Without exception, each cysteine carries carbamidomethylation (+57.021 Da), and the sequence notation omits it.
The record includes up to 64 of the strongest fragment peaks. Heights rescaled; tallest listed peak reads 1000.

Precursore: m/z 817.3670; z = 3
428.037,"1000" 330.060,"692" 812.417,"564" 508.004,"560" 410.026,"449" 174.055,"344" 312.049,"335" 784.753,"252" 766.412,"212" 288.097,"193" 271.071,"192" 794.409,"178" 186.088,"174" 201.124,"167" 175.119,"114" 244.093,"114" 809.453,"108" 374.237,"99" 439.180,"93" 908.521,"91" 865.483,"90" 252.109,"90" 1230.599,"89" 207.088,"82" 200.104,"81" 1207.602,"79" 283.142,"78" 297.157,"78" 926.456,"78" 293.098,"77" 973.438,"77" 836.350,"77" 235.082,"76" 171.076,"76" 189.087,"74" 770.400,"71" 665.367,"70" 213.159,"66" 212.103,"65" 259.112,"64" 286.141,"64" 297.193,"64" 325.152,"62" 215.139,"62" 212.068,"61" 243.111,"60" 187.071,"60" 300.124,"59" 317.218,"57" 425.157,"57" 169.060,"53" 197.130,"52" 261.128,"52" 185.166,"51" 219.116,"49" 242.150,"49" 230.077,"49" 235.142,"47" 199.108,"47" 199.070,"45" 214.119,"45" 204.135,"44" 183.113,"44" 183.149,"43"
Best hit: N(deam)AGYTVDGGM(ox)AEECIVTANYAVK, 0.30; or NAGYTVDGGM(ox)AEECIVTANYAVK as its M+1 isotope, 0.10
Precursor neutral mass: 2449.079 Da
Matched peaks for the first candidate:
317.22 y3+
665.37 y6+
766.41 y7+
865.48 y8+
187.07 b2+
244.09 b3+
836.35 b9+
169.06 b2-H2O+

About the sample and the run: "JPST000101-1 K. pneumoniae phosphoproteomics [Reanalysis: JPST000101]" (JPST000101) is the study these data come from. The sample was sourced from Klebsiella pneumoniae. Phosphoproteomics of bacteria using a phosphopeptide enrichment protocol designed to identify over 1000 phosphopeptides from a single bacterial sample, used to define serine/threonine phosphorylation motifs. Recorded for this sample: extract: phosphopeptide enrichment. Digestion was done with trypsin. Source instrument: TripleTOF 5600.